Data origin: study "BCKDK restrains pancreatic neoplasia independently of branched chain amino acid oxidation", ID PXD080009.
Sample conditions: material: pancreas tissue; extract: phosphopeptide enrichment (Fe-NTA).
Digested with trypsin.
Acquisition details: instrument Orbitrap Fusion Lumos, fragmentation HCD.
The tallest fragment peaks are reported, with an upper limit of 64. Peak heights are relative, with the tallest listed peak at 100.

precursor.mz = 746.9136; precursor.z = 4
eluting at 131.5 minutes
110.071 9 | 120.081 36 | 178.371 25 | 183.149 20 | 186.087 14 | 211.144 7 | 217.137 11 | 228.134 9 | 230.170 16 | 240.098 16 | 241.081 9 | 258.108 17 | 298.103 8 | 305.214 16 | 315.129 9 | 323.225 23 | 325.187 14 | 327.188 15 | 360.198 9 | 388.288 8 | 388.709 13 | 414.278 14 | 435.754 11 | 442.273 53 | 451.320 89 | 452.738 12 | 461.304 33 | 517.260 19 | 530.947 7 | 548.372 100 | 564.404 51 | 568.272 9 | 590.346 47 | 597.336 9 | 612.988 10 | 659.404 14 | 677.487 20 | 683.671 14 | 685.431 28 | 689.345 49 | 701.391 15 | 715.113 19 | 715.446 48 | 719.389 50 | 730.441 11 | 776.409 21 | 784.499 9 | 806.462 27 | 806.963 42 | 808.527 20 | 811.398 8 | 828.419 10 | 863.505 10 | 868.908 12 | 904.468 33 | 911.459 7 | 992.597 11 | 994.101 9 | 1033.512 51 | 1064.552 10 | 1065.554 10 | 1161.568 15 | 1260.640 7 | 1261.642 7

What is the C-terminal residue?
Lysine, symbol K.

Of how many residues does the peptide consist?
22 residues long.

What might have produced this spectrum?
{"(+304.21)-GVEEGQEQVIPINAGDLFVHPK(+304.21)": 0.99}

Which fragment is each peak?
mz,ion
110.071,Imm-H
120.081,Imm-F
183.149,internal-IP-CO
186.087,internal-GQ
211.144,internal-IP
228.134,internal-QV
240.098,internal-QE-H2O
258.108,internal-QE
305.214,cleaved tag
315.129,internal-EGQ
325.187,internal-PIN
451.320,y1
461.304,b2
548.372,y2
568.272,internal-PINAGD
590.346,b3
685.431,y3
701.391,y10++
719.389,b4
776.409,b5
784.499,y4
806.462,y12++
806.963,y12++ M+1
904.468,b6
1033.512,b7
1161.568,b8
1260.640,b9
1261.642,b9 M+1

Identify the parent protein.
Chymotrypsin-like elastase family member 3B (Cela3b, Q9CQ52), residues 90 to 111.

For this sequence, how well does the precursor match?
The calculated value is m/z 746.9139, and the resulting error is -0.4 ppm.

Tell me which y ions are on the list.
y1, y2, y3, y4, y10 and y12.

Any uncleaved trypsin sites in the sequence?
There are none.